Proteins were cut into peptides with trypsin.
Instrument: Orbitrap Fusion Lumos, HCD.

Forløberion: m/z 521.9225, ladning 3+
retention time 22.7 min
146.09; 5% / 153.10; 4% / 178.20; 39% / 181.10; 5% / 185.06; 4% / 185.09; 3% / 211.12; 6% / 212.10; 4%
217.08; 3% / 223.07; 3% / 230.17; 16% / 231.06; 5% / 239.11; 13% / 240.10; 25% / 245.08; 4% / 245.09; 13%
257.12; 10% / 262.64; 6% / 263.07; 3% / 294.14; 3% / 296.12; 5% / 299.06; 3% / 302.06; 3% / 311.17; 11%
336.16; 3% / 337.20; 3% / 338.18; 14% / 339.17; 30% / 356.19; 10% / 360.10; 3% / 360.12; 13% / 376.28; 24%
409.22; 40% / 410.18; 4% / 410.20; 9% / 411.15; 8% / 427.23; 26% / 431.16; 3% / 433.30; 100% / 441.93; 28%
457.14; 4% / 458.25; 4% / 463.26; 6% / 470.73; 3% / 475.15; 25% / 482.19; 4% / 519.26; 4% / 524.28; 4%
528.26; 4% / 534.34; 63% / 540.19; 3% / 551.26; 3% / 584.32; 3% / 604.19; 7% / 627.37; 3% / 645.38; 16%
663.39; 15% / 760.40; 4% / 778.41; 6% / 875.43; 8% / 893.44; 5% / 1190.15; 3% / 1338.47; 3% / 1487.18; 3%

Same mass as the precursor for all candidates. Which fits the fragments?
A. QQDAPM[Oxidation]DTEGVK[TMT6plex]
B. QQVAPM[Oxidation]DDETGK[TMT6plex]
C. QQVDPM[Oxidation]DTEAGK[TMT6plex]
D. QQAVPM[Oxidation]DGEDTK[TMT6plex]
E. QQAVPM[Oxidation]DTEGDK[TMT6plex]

Final answer: B, QQVAPM[Oxidation]DDETGK[TMT6plex]. b and y ions matched to peaks: 2 for A, 10 for B, 4 for C, 6 for D and 6 for E.

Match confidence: 99%
Fragment ions:
217.08 internal DE-28
230.17 tag ion
231.06 internal DD
239.11 b2-18
240.10 b2-17
245.08 internal DE
245.09 internal PM[Oxidation]
257.12 b2
263.07 internal M[Oxidation]D
338.18 b3-18
339.17 b3-17
356.19 b3
360.10 internal DDE
360.12 internal PM[Oxidation]D
376.28 y1
409.22 b4-18
410.20 b4-17
427.23 b4
431.16 internal APM[Oxidation]D
433.30 y2
475.15 internal PM[Oxidation]DD
524.28 b5
534.34 y3
604.19 internal PM[Oxidation]DDE
645.38 y4-18
663.39 y4
760.40 y5-18
778.41 y5
875.43 y6-18
893.44 y6